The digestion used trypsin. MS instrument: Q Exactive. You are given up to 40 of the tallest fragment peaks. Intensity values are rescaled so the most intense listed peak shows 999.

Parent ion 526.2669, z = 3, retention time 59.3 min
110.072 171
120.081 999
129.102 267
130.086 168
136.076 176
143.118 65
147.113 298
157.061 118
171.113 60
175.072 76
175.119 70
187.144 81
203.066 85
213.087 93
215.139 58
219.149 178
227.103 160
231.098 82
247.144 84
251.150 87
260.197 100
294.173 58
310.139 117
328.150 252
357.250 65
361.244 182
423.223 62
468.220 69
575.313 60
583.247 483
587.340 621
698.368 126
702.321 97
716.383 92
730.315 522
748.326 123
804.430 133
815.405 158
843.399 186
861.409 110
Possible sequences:
#1 EEARDFLEPETIK	0.99
PTMs: none; Chemical formula: C69H109N17O25; Calculated mass: 1575.7781 Da; Mass error: +0.5 ppm; Intensity explained: 74%; Backbone bonds with an ion: 6 of 12; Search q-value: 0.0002; Precursor neutral mass: 1575.779 Da; Residues the ladder does not order: E1-F6, P9-E10
What each peak is: 120.081 [imm(F)], 129.102 [y1-H2O], 130.086 [y1-NH3], 147.113 [y1], 187.144 [TI-CO internal], 215.139 [TI internal], 227.103 [EP internal], 231.098 [a2], 260.197 [y2], 294.173 [y5^2], 310.139 [PET-H2O internal], 328.150 [PET internal], 361.244 [y3], 468.220 [b4-H2O], 583.247 [b5-H2O], 587.340 [y5], 698.368 [y6-H2O], 716.383 [y6], 730.315 [b6-H2O], 748.326 [b6], 843.399 [b7-H2O], 861.409 [b7]